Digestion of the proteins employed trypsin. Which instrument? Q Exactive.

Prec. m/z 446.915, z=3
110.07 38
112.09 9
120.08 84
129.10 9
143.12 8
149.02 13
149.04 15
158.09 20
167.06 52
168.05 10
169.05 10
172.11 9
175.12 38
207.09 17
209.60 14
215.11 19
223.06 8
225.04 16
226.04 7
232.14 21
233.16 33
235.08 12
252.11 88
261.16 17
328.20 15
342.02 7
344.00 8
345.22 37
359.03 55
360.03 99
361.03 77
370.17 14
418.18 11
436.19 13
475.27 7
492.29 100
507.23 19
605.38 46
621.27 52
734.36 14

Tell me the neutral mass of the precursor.
1337.723 Da, which is the difference m/z − 1.00728 multiplied by 3.

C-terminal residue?
Arginine (R).

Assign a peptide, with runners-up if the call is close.
#1 HNPSANILFLGR (99%)

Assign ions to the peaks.
175.12 is y1; 232.14 is y2; 345.22 is y3; 492.29 is y4; 605.38 is y5; 252.11 is b2; 436.19 is b4; 507.23 is b5; 621.27 is b6; 734.36 is b7; 158.09 is y1-NH3; 215.11 is y2-NH3; 328.20 is y3-NH3; 475.27 is y4-NH3; 235.08 is b2-NH3; 418.18 is b4-H2O; 209.60 is b4-H2O^2; 233.16 is internal LF-CO; 261.16 is internal LF; 370.17 is internal NPSA; 110.07 is H immonium; 112.09 is R-NH3 immonium; 120.08 is F immonium

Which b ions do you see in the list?
b2, b4, b5, b6 and b7.

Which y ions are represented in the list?
y1, y2, y3, y4 and y5.

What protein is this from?
Leukocyte elastase inhibitor (SERPINB1, P05619), residues 364 to 375; it is shared, with other genes numbering 1.

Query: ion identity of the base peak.
m/z: 492.29 | Ion: y4 | Description: the last 4 residues (FLGR), charge 1+